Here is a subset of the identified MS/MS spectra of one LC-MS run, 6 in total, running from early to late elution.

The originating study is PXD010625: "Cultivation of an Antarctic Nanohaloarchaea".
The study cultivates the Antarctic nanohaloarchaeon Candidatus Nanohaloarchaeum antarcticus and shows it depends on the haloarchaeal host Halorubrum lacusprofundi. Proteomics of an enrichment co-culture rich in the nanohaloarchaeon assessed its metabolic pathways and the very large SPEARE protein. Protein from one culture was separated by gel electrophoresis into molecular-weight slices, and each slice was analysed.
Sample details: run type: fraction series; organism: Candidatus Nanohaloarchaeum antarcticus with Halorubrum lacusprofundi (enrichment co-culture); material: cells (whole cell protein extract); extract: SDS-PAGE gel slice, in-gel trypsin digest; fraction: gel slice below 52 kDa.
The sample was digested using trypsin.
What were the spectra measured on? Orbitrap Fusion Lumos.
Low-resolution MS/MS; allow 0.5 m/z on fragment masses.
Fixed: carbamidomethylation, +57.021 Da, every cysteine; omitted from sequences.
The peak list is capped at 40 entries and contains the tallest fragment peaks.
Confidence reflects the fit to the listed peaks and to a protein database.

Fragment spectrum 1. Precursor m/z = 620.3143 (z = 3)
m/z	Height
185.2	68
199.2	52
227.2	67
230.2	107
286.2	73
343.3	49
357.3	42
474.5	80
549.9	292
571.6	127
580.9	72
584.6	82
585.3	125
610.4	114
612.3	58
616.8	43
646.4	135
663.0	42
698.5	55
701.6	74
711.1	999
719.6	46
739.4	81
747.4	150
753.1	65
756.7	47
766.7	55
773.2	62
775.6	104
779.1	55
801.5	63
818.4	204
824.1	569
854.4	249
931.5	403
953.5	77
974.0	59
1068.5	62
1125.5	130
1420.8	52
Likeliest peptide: VIPEPTNEGQRYQAEK - probable, 90%
Mass error: -0.5 ppm; Intensity explained: 42%; Cleavages seen: 4 of 15; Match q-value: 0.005
Fragment ions: {"711.1": "y(12) 2+", "824.1": "y(14) 2+", "549.9": "y(14) 3+", "775.6": "y(13) 2+", "474.5": "y(12) 3+", "185.2": "a(2)", "612.3": "y(10) 2+", "1420.8": "y(12)"}

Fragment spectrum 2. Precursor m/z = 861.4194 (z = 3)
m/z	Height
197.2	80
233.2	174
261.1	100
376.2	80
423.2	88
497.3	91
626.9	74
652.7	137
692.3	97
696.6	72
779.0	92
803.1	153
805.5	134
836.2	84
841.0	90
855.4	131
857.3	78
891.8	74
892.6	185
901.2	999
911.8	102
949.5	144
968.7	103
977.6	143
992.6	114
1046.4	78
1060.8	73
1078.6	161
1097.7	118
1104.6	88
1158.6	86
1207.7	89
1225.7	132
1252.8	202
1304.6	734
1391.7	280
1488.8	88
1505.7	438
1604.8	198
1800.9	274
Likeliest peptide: FLDSYGVPVVNSPETGDICADKAK - confident, 99%
Mass error: -0.3 ppm; Intensity explained: 70%; Cleavages seen: 13 of 23; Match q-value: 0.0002
Fragment ions: {"901.2": "y(17) 2+", "1304.6": "y(12)", "1505.7": "y(14)", "1391.7": "y(13)", "1800.9": "y(17)", "1604.8": "y(15)", "233.2": "a(2)", "1078.6": "y(10)", "803.1": "y(15) 2+", "977.6": "y(9)", "652.7": "y(12) 2+", "805.5": "y(7)", "855.4": "prec-H2O 3+", "261.1": "b(2)", "692.3": "y(6)", "1207.7": "y(11)", "1488.8": "y(14)-NH3", "376.2": "b(3)", "891.8": "y(17)-H2O 2+", "1060.8": "y(20) 2+", "696.6": "y(13) 2+"}

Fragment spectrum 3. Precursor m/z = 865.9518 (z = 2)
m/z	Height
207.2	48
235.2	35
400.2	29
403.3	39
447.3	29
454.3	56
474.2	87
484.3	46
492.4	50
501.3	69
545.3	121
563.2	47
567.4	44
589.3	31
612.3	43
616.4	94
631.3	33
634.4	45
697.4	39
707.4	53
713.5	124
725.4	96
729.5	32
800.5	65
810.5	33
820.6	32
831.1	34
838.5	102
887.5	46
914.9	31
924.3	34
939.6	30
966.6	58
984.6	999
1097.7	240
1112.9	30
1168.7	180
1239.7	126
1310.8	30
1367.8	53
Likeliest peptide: SFEGAAALPSSPDQLIK - confident, 99%
Mass error: +0.2 ppm; Intensity explained: 76%; Cleavages seen: 11 of 16; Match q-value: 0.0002
Fragment ions: {"984.6": "y(9)", "1097.7": "y(10)", "1168.7": "y(11)", "1239.7": "y(12)", "713.5": "y(6)", "545.3": "b(6)-H2O", "616.4": "b(7)-H2O or y(5)", "474.2": "b(5)-H2O", "501.3": "y(4)", "800.5": "y(7)", "966.6": "y(9)-H2O", "1367.8": "y(14)", "207.2": "a(2)", "563.2": "b(6)", "484.3": "y(4)-NH3", "887.5": "y(8)", "634.4": "b(7)", "403.3": "b(4)-H2O", "235.2": "b(2)", "729.5": "b(8)-H2O", "1310.8": "y(13)"}

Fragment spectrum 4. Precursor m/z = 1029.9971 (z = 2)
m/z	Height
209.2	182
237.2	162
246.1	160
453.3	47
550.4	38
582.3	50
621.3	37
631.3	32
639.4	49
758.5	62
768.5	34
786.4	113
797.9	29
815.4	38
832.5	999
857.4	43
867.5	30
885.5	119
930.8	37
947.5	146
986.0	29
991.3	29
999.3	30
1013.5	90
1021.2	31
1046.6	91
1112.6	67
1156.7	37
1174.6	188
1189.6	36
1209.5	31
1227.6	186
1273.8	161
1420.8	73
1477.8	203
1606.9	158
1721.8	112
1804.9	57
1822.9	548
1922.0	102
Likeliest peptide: HVTDEGFVQVDPLGGFDAR - confident, 99%
Mass error: -0.5 ppm; Intensity explained: 93%; Cleavages seen: 12 of 18; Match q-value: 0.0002
Fragment ions: {"832.5": "y(8)", "1822.9": "y(17)", "1477.8": "y(14)", "1174.6": "y(11)", "1227.6": "b(11)", "209.2": "a(2)", "237.2": "b(2)", "1273.8": "y(12)", "246.1": "y(2)", "1606.9": "y(15)", "947.5": "y(9)", "885.5": "b(8)", "786.4": "b(7)", "1721.8": "y(16)", "1922.0": "y(18)", "1046.6": "y(10)", "1013.5": "b(9)", "1112.6": "b(10)", "758.5": "a(7)", "1804.9": "y(17)-H2O", "582.3": "b(5)", "639.4": "b(6)", "453.3": "b(4)", "857.4": "a(8)", "815.4": "y(8)-NH3", "621.3": "b(6)-H2O", "1156.7": "y(11)-H2O", "768.5": "b(7)-H2O", "1021.2": "prec-H2O 2+", "1209.5": "b(11)-H2O", "867.5": "b(8)-H2O"}

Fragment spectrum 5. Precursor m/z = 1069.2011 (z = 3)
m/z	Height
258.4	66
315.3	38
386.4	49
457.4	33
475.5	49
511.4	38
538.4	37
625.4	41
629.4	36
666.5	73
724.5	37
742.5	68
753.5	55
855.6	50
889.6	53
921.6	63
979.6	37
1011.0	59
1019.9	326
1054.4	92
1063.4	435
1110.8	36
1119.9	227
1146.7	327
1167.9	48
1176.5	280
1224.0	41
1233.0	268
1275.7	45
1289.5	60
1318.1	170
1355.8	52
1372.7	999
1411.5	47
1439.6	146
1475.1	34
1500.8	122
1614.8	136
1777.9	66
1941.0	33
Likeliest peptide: AADAGADGLLLISPYYNKPEPQGFLEHYR - confident, 99%
Mass error: -2.0 ppm; Intensity explained: 81%; Cleavages seen: 18 of 28; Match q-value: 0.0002
Fragment ions: {"1372.7": "y(11)", "1146.7": "y(9)", "1019.9": "y(16) 2+", "1176.5": "y(19) 2+", "1233.0": "y(20) 2+", "1119.9": "y(18) 2+", "1318.1": "y(22) 2+", "1439.6": "y(25) 2+", "1614.8": "y(13)", "1500.8": "y(12)", "1054.4": "y(17)-H2O 2+", "742.5": "b(9)", "1777.9": "y(14)", "258.4": "b(3)", "921.6": "y(7)", "1289.5": "y(21) 2+", "889.6": "y(14) 2+", "1355.8": "y(11)-NH3", "855.6": "b(10)", "475.5": "y(3)", "386.4": "b(5)", "1275.7": "y(10)", "315.3": "b(8) 2+", "724.5": "b(9)-H2O", "1110.8": "y(18)-H2O 2+", "629.4": "b(8)", "1475.1": "y(26) 2+", "1941.0": "y(15)"}

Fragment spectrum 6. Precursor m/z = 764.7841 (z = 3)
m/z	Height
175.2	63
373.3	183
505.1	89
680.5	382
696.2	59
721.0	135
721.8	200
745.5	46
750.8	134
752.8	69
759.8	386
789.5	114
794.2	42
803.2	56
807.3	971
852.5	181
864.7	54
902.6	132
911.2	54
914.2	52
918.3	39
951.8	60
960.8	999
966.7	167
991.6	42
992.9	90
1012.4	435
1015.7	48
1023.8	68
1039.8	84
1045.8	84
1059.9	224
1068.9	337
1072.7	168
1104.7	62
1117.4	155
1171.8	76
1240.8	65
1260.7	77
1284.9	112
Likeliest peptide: RLPVVDGDRLVGILTVTDVVR - confident, 99%
Mass error: -0.9 ppm; Intensity explained: 77%; Cleavages seen: 15 of 20; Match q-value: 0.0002
Fragment ions: {"960.8": "b(18) 2+", "807.3": "y(15) 2+", "1012.4": "y(19) 2+", "680.5": "b(6)", "1068.9": "y(20) 2+", "1059.9": "b(20) 2+ or y(20)-H2O 2+", "373.3": "y(3)", "852.5": "b(8)", "1072.7": "y(10)", "721.0": "y(13) 2+", "902.6": "y(8)", "789.5": "y(7)", "1284.9": "y(12)", "505.1": "b(9) 2+", "1260.7": "b(12)-NH3", "1171.8": "y(11)", "752.8": "b(14) 2+", "175.2": "y(1)", "1104.7": "b(10)-NH3", "951.8": "b(18)-H2O 2+", "696.2": "b(13) 2+", "803.2": "b(15) 2+", "864.7": "y(16) 2+", "914.2": "y(17) 2+", "1015.7": "y(9)", "794.2": "b(15)-H2O 2+", "991.6": "b(9)-NH3"}